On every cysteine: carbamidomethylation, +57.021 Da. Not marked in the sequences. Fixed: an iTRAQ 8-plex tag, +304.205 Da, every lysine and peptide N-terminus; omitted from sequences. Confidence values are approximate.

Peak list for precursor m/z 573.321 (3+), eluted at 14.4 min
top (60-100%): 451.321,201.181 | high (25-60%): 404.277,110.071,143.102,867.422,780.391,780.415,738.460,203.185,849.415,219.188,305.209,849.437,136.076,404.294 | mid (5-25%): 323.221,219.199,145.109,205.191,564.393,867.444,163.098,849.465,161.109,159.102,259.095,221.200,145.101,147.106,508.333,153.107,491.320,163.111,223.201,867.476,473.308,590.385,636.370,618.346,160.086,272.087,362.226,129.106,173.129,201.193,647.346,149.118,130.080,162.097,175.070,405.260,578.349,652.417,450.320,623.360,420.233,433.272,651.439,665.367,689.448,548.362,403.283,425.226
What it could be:
1. VSSSDSISSLK	0.99
Mods: only the fixed ones | Chemical formula: C59[13C]14H128N18[15N]2O26 | Matched intensity: 29% | Bond coverage: 10 of 10 | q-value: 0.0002 | Taxon: Arachis hypogaea | Measured neutral mass: 1716.941 Da
Explained peaks: y1 +K at 451.32, y2 +L at 564.39, y3 +S at 651.44, y4 +S at 738.46, b1 +V at 404.28, b2 +S at 491.32, b3 +S at 578.35, b4 +S at 665.37, b5 +D at 780.42, b6 +S at 867.44, b2-18 at 473.31, b4-18 at 647.35, b6-18 at 849.42

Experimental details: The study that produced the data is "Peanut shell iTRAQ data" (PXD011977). Sample source (organism): Arachis hypogaea. Recorded for this sample: run type: fraction series; material: shell; extract: high-pH reversed-phase peptide fraction; itraq channels: mixed treatment conditions. Protease: trypsin. MS used: TripleTOF 5600.